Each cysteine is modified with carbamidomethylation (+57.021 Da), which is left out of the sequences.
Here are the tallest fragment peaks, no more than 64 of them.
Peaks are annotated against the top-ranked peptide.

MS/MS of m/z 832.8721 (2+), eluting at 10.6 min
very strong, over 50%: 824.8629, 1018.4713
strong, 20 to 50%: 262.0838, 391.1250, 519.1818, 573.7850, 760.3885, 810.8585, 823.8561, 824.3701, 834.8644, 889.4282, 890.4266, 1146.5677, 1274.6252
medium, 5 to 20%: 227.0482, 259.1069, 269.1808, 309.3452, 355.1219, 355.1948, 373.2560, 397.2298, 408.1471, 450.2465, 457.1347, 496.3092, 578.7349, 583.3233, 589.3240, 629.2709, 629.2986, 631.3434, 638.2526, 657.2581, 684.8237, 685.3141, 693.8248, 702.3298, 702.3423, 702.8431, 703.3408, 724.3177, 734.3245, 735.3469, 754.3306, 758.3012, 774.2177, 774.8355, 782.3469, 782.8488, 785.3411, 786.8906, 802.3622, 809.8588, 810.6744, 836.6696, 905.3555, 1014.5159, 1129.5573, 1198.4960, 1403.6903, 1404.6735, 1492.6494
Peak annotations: 373.2560 y3+ +VVR, 631.3434 y5+ +EE, 760.3885 y6+ +E, 889.4282 y7+ +E, 1018.4713 y8+ +E, 1146.5677 y9+ +K, 573.7850 y9++, 1274.6252 y10+ +Q, 1403.6903 y11+ +E, 702.3298 y11++, 782.3469 y12++ +C, 262.0838 b2+ +TC, 391.1250 b3+ +E, 519.1818 b4+ +Q, 905.3555 b7+ +KEE, 1129.5573 y9-NH3+, 629.2986 y10-NH3++, 693.8248 y11-NH3++, 629.2709 b5-H2O+, 758.3012 b6-H2O+, 823.8561 p-H2O++, 824.3701 p-NH3++, 782.8488 y12++ 13C, 890.4266 y7+ 13C
Top hit: TCEQKEEEEEVVR
Match confidence: confident
Alternative assignments: -
PTMs: only the fixed ones
Chemical formula: C66H109N19O29S
Source protein: Apolipoprotein B receptor (Apobr, Q8VBT6)
Position in protein: 166-178
Taxon: Mus musculus
Residues whose order the peaks leave open: V11-R13

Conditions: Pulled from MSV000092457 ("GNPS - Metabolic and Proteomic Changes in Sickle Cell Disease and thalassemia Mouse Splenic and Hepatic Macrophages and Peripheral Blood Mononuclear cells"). The material is from Mus musculus. Sample details: material: spleen macrophages; health: beta-thalassemia; genotype: Hbbth3/+ (heterozygous beta1/beta2 globin deletion). Proteolysis was carried out with trypsin. Measured on timsTOF Pro 2.